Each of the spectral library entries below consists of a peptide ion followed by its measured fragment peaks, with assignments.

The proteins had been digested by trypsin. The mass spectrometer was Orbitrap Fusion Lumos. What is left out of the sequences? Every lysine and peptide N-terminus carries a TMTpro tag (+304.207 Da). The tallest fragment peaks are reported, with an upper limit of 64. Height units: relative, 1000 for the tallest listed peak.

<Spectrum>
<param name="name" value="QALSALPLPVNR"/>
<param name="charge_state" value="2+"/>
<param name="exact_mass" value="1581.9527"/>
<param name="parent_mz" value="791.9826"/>
<mz_array>226.292 226.815 226.831 230.170 233.186 237.871 262.625 272.135 292.139 305.215 307.876 311.171 322.949 323.226 379.228 388.287 405.280 433.273 451.320 468.256 485.282 504.310 512.048 522.357 617.392 636.294 677.428 678.393 695.418 704.425 760.485 775.464 783.478 783.975 808.507 879.542 880.546 888.549 966.575 967.575 1079.654 1080.658 1089.852 1099.698 1107.602 1150.694 1151.696 1156.152 1272.215 1279.756 1295.653 1352.800 1353.804 1354.797 1411.816 1421.821 1422.825 1424.825 1426.845 1427.840 1428.844</mz_array>
<intensity_array>19 248 158 74 37 22 21 65 28 71 18 34 19 22 29 24 49 205 84 96 141 146 20 30 104 35 19 50 158 89 89 174 34 59 39 27 39 159 65 140 53 127 26 35 25 50 208 27 22 49 20 24 37 119 121 73 324 364 70 233 1000</intensity_array>
<ann>"" "" "" "" "" "" "" "y2-NH3" "" "cleaved tag" "" "PVN internal" "" "" "" "" "a1" "b1" "" "y4-NH3" "y4" "b2" "" "" "b3" "" "" "y6-NH3" "y6" "b4" "" "b5" "precursor-NH3(2+)" "precursor-NH3(2+) iso1" "y7" "y8" "" "b6" "y9" "" "y10" "" "" "" "" "y11" "" "" "" "" "" "" "" "" "" "" "" "" "" "" ""</ann>
</Spectrum>
Est. probability: 99%

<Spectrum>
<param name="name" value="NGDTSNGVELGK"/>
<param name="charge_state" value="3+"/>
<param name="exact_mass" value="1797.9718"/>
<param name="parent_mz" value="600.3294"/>
<mz_array>226.817 226.833 230.170 232.177 236.106 264.101 305.215 372.186 381.191 388.289 420.240 438.212 450.164 450.317 451.320 466.723 475.728 493.747 502.753 508.342 522.357 533.875 534.267 535.267 591.307 621.426 633.914 636.404 691.932 692.353 732.456 734.342 735.346 748.941 749.438 750.469 761.374 779.386 785.463 786.460 819.978 820.483 820.979 822.984 823.484 912.628 918.468 919.468 932.438 933.430 950.448 1112.705 1178.567 1195.648 1342.761 1473.826 1478.816 1479.819 1482.814 1483.810 1489.844 1490.844 1518.832 1519.844</mz_array>
<intensity_array>191 45 160 41 58 83 82 53 68 52 79 46 46 85 330 57 554 39 59 801 42 41 75 125 245 283 98 63 62 184 80 50 123 50 65 258 70 164 52 108 114 268 364 747 1000 43 40 92 58 43 386 63 49 60 37 59 102 185 105 131 223 368 45 67</intensity_array>
<ann>"" "" "" "" "" "" "cleaved tag" "" "" "" "" "" "" "" "y1" "" "" "" "" "y2" "" "" "" "" "b3" "y3" "" "" "" "b4" "y4-H2O" "" "" "" "" "y4" "b5-H2O" "b5" "" "" "" "" "" "" "" "" "" "" "b7-H2O" "b7-NH3" "b7" "" "b9" "" "" "" "" "" "" "" "" "" "" ""</ann>
</Spectrum>
Est. probability: 99%

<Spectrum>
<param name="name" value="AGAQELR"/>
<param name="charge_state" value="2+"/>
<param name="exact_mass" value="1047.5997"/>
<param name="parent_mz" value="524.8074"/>
<mz_array>158.092 175.119 226.813 226.829 230.170 241.082 252.659 258.107 271.176 288.203 305.216 316.688 348.258 376.252 381.209 382.208 386.166 433.273 476.317 504.310 515.801 521.337 528.278 578.295 604.377 606.291 616.339 632.369 656.336 673.362 719.374 733.417 737.391 744.394 761.412 819.443 876.463 887.470 889.470 891.481 893.488 915.465 918.466 921.484 922.486</mz_array>
<intensity_array>40 145 29 39 37 10 11 20 42 271 17 14 12 46 11 19 19 58 23 98 13 18 14 11 22 17 10 122 12 52 12 48 11 38 220 63 137 285 304 205 1000 20 25 52 62</intensity_array>
<ann>"y1-NH3" "y1" "" "" "" "" "" "" "y2-NH3" "y2" "cleaved tag" "" "a1" "b1" "" "" "GAQE internal" "b2" "a3" "b3" "precursor-H2O(2+)" "" "y4-NH3" "" "a4" "" "y5" "b4" "y6-NH3" "y6" "" "a5" "" "" "b5" "" "" "" "" "" "" "" "" "" ""</ann>
</Spectrum>
Est. probability: 99%

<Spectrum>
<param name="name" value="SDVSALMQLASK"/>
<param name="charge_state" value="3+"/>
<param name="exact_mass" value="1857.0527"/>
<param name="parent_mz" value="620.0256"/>
<mz_array>149.074 197.129 214.155 217.137 226.822 230.171 232.177 242.150 245.132 260.106 305.215 338.186 347.191 373.188 373.704 382.709 388.288 392.247 416.764 439.213 439.251 450.318 451.321 489.334 504.771 506.272 507.274 537.350 538.352 548.295 548.342 591.379 606.341 608.387 609.389 625.343 675.364 693.374 704.465 722.473 736.417 745.403 746.401 763.409 764.411 832.521 833.505 849.501 850.531 859.483 876.492 877.495 981.573 1007.528 1008.536 1136.590</mz_array>
<intensity_array>24 19 19 21 115 41 12 18 19 124 23 124 38 41 299 110 23 15 17 12 170 21 262 28 25 11 122 25 552 13 10 44 118 25 533 33 250 213 15 204 50 17 118 45 1000 14 41 60 65 16 31 619 22 10 132 44</intensity_array>
<ann>"" "" "QL-CO internal" "LM-CO internal" "" "" "" "QL internal" "LM internal" "MQ internal" "cleaved tag" "" "" "LMQ internal" "" "" "" "b1" "y5-H2O(2+)" "" "" "" "y1" "" "" "" "b2" "" "y2" "" "" "y3-H2O" "b3" "" "y3" "" "b4-H2O" "b4" "y4-H2O" "y4" "a5" "" "b5-H2O" "" "b5" "y5-H2O" "y5-NH3" "a6" "y5" "b6-H2O" "" "b6" "y6" "" "b7" "b8"</ann>
</Spectrum>
Est. probability: 99%

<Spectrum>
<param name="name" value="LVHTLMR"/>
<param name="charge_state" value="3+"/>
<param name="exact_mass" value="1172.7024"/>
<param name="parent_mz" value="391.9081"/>
<mz_array>110.071 175.119 215.139 217.136 226.815 226.831 229.167 230.170 235.186 237.134 239.114 289.133 305.214 306.159 320.173 327.716 329.178 355.237 369.707 385.904 390.303 402.216 411.779 417.293 418.298 419.243 425.776 476.264 489.372 500.793 502.281 503.265 516.364 517.367 520.290 530.275 579.305 613.322 622.310 639.338 640.333 657.349 738.406 756.417 766.402 851.489 869.499</mz_array>
<intensity_array>738 187 45 22 49 25 14 25 19 32 48 160 172 102 252 71 135 53 46 226 260 33 59 40 1000 235 22 73 109 13 59 26 17 655 755 111 19 14 26 177 40 263 80 162 14 15 28</intensity_array>
<ann>"imm(H)" "y1" "TL internal" "" "" "" "" "" "" "VH internal" "HT internal" "y2-NH3" "cleaved tag" "y2" "y5-H2O(2+)" "b3(2+)" "y5(2+)" "" "y6-H2O(2+)" "precursor-H2O(3+)" "a1" "y3-NH3" "" "" "b1" "y3" "b5-H2O(2+)" "" "a2" "" "y4-H2O" "y4-NH3" "" "b2" "y4" "" "" "" "" "y5-H2O" "" "y5" "y6-H2O" "y6" "" "" ""</ann>
</Spectrum>
Est. probability: 99%